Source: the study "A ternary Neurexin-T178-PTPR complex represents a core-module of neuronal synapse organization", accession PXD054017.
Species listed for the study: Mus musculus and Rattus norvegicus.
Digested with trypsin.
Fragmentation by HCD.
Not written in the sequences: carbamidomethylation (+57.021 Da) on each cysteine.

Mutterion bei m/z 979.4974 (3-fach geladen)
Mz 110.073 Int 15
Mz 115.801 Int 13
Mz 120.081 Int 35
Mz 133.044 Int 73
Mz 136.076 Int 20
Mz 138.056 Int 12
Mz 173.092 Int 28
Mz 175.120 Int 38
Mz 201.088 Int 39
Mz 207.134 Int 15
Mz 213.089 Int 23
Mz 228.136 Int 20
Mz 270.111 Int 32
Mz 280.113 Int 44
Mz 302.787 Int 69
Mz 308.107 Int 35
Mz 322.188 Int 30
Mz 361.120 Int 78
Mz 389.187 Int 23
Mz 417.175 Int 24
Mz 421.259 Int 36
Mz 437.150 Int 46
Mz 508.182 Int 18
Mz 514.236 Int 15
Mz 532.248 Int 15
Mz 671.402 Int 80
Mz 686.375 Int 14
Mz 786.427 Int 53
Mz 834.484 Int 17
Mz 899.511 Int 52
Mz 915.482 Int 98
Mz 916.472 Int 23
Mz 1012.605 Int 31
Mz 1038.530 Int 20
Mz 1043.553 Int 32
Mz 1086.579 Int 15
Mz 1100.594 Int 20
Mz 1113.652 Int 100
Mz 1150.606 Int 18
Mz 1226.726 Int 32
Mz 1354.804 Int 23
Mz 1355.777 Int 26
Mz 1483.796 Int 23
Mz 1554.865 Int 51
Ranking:
* AECFETLSAMELAEQITLLDHIVFR (very strong, 99%)
Mods: only the fixed ones | Molecular formula: C130H206N32O41S2 | Explained intensity: 66% | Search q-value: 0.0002 | Precursor neutral mass: 2935.470 Da | Stretches of unproven order: A1-E2, T6-L7, S8-E11, A13-E14, H21-I22
Fragment matches: imm. H 110.073; imm. F 120.081; imm. C(cam) 133.044; a2 173.092; y1 175.120; b2 201.088; CF-CO internal 280.113; CF internal 308.107; y2 322.188; b3 361.120; y3 421.259; ECF internal 437.150; b4 508.182; y5 671.402; y6 786.427; y14^2+ 834.484; y7 899.511; y8 1012.605; y18^2+ 1043.553; y9 1113.652; y20^2+ 1150.606; y10 1226.726; y11 1354.804; y13 1554.865